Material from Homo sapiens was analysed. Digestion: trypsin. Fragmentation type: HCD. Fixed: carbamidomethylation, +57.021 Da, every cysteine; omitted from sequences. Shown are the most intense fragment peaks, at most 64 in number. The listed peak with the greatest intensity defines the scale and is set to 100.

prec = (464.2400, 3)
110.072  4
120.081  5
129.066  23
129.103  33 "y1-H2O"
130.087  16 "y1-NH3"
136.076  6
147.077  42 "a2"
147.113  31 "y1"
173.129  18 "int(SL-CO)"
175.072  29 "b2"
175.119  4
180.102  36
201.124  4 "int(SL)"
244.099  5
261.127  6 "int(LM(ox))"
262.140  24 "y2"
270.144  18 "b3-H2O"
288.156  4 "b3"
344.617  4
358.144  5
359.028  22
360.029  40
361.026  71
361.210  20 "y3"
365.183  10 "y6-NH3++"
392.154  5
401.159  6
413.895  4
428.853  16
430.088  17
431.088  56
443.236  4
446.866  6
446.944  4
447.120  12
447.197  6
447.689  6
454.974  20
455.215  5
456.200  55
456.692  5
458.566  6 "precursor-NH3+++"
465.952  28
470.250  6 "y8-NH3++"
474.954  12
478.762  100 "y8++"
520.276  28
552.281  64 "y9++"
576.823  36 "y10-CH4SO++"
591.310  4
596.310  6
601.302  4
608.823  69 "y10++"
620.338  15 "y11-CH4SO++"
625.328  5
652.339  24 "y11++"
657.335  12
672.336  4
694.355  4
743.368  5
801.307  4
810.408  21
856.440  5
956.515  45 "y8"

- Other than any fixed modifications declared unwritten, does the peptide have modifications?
  Yes, this peptide has oxidation on M4.

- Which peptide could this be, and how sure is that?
  SSLM(ox)PLRNDVDK
Est. probability: 0.99
Lower-ranked matches: none found